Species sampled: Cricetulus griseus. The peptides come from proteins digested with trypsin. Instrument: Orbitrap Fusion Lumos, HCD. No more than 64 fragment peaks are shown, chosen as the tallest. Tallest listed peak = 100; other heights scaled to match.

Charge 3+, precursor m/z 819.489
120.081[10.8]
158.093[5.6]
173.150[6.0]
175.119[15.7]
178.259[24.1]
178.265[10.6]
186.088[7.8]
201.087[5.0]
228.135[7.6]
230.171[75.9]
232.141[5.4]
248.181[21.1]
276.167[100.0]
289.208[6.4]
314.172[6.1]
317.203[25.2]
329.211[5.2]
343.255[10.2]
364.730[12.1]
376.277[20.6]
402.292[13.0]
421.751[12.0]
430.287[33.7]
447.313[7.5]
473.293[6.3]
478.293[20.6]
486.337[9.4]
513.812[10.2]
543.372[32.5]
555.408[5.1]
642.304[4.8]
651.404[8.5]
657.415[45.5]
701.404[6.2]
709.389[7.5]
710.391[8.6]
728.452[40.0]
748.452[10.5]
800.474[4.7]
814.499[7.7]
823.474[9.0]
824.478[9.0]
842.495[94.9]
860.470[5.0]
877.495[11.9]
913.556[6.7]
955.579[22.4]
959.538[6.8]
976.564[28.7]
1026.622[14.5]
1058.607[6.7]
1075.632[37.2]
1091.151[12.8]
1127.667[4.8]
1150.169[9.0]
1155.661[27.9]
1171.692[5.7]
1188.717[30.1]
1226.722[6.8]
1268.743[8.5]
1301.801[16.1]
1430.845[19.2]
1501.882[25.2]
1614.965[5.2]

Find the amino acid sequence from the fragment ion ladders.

Precursor record: m/z 819.489 | charge 3+ | neutral mass 2455.445 Da.

y ladder, read from the C-terminal end, beginning with water plus a proton (19.018):
y1 175.119: +156.101 = R
y2 276.167: +101.048 = T
y4 748.452: +472.285 = perhaps D + K(+229.16) (order unknown)
y5 877.495: +129.043 = E
y6 976.564: +99.069 = V
y7 1075.632: +99.068 = V
y8 1188.717: +113.085 = L/I
y9 1301.801: +113.084 = L/I
y10 1430.845: +129.044 = E
y11 1501.882: +71.037 = A
y12 1614.965: +113.083 = L/I
Step from the last y ion to MH+: 841.49 = an unassigned stretch

Take a proton (1.007) as the start and read the b series from the N-terminus:
b1 317.203: +316.196 = S with the terminal +229.16
b2 430.287: +113.084 = L/I
b3 543.372: +113.085 = L/I
b4 657.415: +114.043 = N
b5 728.452: +71.037 = A
b6 842.495: +114.043 = N
b7 955.579: +113.084 = L/I
b8 1026.622: +71.043 = A
b9 1155.661: +129.039 = E
b10 1268.743: +113.082 = L/I

So far the sequence reads (tmt)-SLLNANLAELLVVE<472.285>TR, with masses in place of the unread parts. Each L may be isoleucine.

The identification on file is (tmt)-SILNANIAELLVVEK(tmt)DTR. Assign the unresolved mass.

K(tmt)D weighs 472.285, for the gap of 472.285.
Calculated mass 2455.442 Da; observed 2455.445 Da.

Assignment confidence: very strong
Peaks accounted for:
- y1-NH3, 158.093
- y1, 175.119
- int(NA), 186.088
- int(AE), 201.087
- int(LN), 228.135
- whole tag, 230.171
- y2, 276.167
- a1, 289.208
- int(IAE), 314.172
- b1, 317.203
- a2, 402.292
- b2, 430.287
- int(K(tmt)D), 473.293
- b3, 543.372
- y9++, 651.404
- b4, 657.415
- int(VEK(tmt)D), 701.404
- b5, 728.452
- y4, 748.452
- a6, 814.499
- b6-H2O, 824.478
- b6, 842.495
- y5-NH3, 860.470
- y5, 877.495
- b7, 955.579
- y6-NH3, 959.538
- y6, 976.564
- b8, 1026.622
- y7-NH3, 1058.607
- y7, 1075.632
- b16++, 1091.151
- a9, 1127.667
- b9, 1155.661
- y8-NH3, 1171.692
- y8, 1188.717
- b10, 1268.743
- y9, 1301.801
- y10, 1430.845
- y11, 1501.882
- y12, 1614.965